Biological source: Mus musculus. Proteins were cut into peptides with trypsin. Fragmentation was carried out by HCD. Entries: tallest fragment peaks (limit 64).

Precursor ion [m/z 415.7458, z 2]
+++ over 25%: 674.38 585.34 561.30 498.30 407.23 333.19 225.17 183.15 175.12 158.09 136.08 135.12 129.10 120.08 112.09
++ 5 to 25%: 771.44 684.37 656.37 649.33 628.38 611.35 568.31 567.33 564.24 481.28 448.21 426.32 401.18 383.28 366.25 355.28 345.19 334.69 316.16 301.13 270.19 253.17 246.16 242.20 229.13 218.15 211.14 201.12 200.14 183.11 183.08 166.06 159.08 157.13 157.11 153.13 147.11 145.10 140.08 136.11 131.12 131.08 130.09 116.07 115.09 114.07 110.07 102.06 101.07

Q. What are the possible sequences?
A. RIIDSAR
Chance of being right: 0.90
Other candidates: RLLDSAR 0.05
Mass alone cannot separate the I and L versions.

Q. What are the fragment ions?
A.
y(3)+: 333.19
y(1)+: 175.12
b(4)+: 498.30
parent-NH3++: 407.23
y(6)+: 674.38
y(1)-NH3+: 158.09
immonium R-NH3: 112.09
y(5)+: 561.30
b(5)+: 585.34
b(4)-NH3+: 481.28
y(1)-H2O+: 157.11
a(6)+: 628.38
b(6)+: 656.37
y(4)+: 448.21
b(2)-NH3+: 253.17
b(3)+: 383.28
b(5)-NH3+: 568.31
b(5)-H2O+: 567.33
y(3)-NH3+: 316.16
y(2)-NH3+: 229.13
a(3)+: 355.28
SA-CO internal: 131.08
y(2)+: 246.16
b(3)-NH3+: 366.25
SA internal: 159.08
a(2)+: 242.20
b(2)+: 270.19

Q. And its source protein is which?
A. 14-3-3 protein sigma (Sfn, O70456), residues 142 to 148 (other genes whose proteins hold it: 1).

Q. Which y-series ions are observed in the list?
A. y1, y2, y3, y4, y5 and y6.

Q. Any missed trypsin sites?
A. n = 1; after R1.

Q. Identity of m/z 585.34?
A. The ion b(5)+ gives the peak at m/z 585.34; it corresponds to the first 5 residues (RIIDS), charge 1+.